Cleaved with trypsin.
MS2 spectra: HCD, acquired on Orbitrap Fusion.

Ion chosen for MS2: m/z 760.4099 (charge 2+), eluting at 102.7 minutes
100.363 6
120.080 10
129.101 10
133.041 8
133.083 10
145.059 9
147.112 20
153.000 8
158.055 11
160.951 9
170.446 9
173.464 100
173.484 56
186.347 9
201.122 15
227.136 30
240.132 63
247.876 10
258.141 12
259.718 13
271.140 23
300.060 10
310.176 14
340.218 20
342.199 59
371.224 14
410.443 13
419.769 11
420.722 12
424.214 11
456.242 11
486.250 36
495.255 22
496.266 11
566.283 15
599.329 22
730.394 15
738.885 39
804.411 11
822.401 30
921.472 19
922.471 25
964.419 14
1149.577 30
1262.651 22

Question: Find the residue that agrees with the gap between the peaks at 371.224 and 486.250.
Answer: The separation is 115.026, consistent with aspartate (D) at residue mass 115.027.

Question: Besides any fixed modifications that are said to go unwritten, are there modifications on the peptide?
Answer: Affirmative: carbamylation on the N-terminus.

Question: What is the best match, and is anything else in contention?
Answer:
1) (+43.01)-TILDLVQQAANYK [90%]

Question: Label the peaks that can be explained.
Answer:
mz,ion
129.101,y1-H2O
145.059,b1
147.112,y1
240.132,b2-H2O
258.141,b2
310.176,y2
342.199,ILD internal
371.224,b3
424.214,y3
456.242,DLVQ internal
486.250,b4
495.255,y4
566.283,y5
599.329,b5
822.401,y7
921.472,y8
1149.577,y10
1262.651,y11

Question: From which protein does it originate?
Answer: NHP2-like protein 1 (H4Q32_026992, A0ABQ8L1R7), residues 65 to 77 (shared; other genes: 2).

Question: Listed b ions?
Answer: b1, b2, b3, b4 and b5.

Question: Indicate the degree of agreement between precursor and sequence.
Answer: Error +0.7 ppm vs. calculated m/z 760.4094.